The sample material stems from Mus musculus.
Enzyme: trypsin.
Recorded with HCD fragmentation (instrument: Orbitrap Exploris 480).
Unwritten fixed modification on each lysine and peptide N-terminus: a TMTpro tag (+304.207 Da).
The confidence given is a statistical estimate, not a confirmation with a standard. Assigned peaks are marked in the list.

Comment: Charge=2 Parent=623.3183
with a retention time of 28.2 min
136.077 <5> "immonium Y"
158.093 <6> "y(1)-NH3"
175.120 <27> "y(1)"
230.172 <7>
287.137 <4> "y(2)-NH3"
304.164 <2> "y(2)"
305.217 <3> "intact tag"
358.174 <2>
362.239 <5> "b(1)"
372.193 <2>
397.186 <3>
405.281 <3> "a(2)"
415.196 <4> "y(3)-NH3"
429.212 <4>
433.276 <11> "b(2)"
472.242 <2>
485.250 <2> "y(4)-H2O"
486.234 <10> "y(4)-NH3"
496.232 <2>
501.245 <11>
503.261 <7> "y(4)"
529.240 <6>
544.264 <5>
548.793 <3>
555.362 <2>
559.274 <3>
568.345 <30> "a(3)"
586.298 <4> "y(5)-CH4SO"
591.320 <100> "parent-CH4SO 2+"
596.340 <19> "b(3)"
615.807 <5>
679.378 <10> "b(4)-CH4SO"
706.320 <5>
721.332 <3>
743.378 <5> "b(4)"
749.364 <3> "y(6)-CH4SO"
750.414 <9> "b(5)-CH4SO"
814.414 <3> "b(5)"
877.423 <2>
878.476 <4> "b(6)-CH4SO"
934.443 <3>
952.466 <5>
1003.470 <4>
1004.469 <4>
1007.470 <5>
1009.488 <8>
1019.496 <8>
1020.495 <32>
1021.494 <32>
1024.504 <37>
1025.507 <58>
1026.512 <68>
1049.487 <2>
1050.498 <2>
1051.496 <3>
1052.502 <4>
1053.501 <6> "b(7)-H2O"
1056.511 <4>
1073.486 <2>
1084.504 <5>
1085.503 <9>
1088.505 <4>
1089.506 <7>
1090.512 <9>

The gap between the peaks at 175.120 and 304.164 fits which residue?
gap=129.044; residue=glutamate (E); residue mass=129.043

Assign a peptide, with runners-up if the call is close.
GAYM[Oxidation]AQER, very strong, 99%

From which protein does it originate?
Proline dehydrogenase 1, mitochondrial (Prodh, Q9WU79), residues 443 to 450.